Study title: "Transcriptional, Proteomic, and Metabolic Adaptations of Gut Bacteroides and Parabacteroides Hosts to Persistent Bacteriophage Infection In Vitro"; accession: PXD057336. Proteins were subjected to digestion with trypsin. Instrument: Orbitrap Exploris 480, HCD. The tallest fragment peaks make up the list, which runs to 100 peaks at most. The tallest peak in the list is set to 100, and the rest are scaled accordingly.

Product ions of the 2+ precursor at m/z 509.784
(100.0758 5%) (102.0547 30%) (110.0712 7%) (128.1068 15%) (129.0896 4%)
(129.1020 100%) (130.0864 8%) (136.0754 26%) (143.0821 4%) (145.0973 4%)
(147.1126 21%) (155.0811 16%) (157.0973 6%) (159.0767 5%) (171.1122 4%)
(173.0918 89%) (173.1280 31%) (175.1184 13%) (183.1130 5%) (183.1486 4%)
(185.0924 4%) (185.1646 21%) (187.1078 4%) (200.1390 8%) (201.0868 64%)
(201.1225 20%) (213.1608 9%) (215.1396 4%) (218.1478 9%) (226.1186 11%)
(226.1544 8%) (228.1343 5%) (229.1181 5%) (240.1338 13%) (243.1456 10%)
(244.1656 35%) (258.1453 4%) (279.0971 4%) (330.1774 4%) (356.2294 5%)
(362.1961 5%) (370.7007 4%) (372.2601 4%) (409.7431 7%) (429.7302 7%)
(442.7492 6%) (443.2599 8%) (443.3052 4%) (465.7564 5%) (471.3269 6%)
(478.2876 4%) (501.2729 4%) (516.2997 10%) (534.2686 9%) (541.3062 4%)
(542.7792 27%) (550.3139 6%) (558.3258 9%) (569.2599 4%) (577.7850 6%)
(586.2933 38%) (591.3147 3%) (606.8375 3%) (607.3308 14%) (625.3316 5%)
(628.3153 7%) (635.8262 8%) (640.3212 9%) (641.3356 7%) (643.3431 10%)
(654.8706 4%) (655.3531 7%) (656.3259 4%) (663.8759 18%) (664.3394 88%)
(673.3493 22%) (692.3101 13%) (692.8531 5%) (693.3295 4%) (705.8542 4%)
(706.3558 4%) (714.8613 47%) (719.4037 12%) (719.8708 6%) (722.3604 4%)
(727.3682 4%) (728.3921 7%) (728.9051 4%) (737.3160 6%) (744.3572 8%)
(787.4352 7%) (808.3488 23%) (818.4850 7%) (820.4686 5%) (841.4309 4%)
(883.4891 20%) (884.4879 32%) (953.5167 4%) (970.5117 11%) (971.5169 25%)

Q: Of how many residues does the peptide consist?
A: 9 residues long.

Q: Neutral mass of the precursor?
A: Taking the proton mass 1.00728 off the m/z and then multiplying by 2 gives 1017.553 Da.

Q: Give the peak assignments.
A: 147.1126 -> y1 +K, 218.1478 -> y2 +A, 591.3147 -> y5 +ELM, 719.4037 -> y6 +K, 818.4850 -> y7 +V, 409.7431 -> y7(2+), 201.0868 -> b2 +AE, 129.1020 -> y1-H2O, 130.0864 -> y1-NH3, 200.1390 -> y2-H2O, 201.1225 -> y2-NH3, 465.7564 -> y8-NH3(2+), 173.0918 -> a2, 501.2729 -> prec-NH3(2+), 102.0547 -> imm E

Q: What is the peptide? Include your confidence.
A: AEVKELMAK (95%)
Probable co-eluting peptide: AELNKSPLDDAKPK, charge 3, m/z 509.28; its peaks: 244.1656 -> y2, 372.2601 -> y3, 558.3258 -> y5, 643.3431 -> b6, 673.3493 -> y6, 883.4891 -> y8